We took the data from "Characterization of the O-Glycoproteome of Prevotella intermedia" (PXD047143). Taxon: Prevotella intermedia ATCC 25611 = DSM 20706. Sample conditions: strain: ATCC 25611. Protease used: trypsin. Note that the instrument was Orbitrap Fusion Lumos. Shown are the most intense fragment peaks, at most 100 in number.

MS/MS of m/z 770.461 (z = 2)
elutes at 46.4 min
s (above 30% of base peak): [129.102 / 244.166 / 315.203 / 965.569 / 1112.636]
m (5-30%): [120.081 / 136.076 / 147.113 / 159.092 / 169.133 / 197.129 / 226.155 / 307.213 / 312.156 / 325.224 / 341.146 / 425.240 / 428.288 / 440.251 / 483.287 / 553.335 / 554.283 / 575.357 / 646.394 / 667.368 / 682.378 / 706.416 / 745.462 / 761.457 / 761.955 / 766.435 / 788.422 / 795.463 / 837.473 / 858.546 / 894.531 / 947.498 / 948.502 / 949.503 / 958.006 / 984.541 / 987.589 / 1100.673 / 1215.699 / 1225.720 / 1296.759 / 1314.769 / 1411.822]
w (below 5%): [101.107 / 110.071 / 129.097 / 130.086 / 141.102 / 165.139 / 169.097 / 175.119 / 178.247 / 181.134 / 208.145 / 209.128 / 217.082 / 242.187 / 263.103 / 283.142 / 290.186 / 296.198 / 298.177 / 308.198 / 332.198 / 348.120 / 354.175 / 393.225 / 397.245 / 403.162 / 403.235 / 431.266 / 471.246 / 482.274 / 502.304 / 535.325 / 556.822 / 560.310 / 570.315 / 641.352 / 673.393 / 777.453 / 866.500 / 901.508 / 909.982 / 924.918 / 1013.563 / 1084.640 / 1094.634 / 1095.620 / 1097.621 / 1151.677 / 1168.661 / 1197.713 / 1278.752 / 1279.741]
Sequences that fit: {"KPVDLEIVAFIAPK": "99%"}
Modified residues: none
Formula: C74H122N16O19
Calculated mass: 1538.9072 Da
Matched intensity: 77%
Termini: one end was not made by the enzyme
Residues the ladder does not order: none
Fragment matches:
101.107 → a1
120.081 → imm F
129.102 → y1-18
130.086 → y1-17
141.102 → int AP-28
147.113 → y1
169.097 → int AP
169.133 → int PV-28
197.129 → int PV
208.145 → b2-18
209.128 → b2-17
226.155 → b2
244.166 → y2
298.177 → y3-17
307.213 → b3-18
308.198 → b3-17
312.156 → int PVD
315.203 → y3
325.224 → b3
332.198 → int AFI
403.235 → int AFIA
425.240 → int PVDL
428.288 → y4
431.266 → int IVAF
440.251 → b4
471.246 → int DLEI
483.287 → b9(2+)
535.325 → b5-18
553.335 → b5
554.283 → int PVDLE
556.822 → b10(2+)
575.357 → y5
646.394 → y6
667.368 → int PVDLEI
682.378 → b6
706.416 → y13(2+)
745.462 → y7
761.457 → prec-18(2+)
761.955 → prec-17(2+)
777.453 → b7-18
795.463 → b7
858.546 → y8
894.531 → b8
965.569 → b9
987.589 → y9
1084.640 → a10
1094.634 → b10-18
1100.673 → y10
1112.636 → b10
1215.699 → y11
1225.720 → b11
1278.752 → b12-18
1279.741 → b12-17
1296.759 → b12
1314.769 → y12
1411.822 → y13